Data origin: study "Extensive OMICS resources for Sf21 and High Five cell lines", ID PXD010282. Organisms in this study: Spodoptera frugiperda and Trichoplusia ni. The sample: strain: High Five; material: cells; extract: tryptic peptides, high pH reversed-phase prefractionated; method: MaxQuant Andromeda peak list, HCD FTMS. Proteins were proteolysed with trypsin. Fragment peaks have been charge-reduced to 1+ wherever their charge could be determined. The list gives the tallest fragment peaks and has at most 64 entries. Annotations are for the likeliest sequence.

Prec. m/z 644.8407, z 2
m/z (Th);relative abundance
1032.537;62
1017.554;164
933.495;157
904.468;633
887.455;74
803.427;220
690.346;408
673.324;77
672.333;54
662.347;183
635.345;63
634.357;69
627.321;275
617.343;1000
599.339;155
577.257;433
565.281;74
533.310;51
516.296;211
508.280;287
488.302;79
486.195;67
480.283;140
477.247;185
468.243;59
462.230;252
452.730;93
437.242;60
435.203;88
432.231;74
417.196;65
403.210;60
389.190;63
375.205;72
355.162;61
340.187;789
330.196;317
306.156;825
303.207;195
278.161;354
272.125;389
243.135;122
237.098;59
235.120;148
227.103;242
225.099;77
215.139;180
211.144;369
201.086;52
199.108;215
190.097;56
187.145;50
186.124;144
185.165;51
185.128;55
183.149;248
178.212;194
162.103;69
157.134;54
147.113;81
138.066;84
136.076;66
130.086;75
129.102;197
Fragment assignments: y1 (147.113), y3 (375.205), y4 (462.230), y5 (577.257), y6 (690.346), y7 (803.427), y8 (904.468), y9 (1017.554), b3 (272.125), b6 (599.339), y1-H2O (129.102), y1-NH3 (130.086), y6-H2O (672.333), y6-NH3 (673.324), y8-NH3 (887.455), b5-H2O (468.243)
Call: GDVLTLLN(+0.98)SNNK (0.98)
Modified residues: deamidation on N8
Precursor mass error: -0.2 ppm
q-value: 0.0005
Observed mass: 1287.667 Da
Stretches of unproven order: G1-V3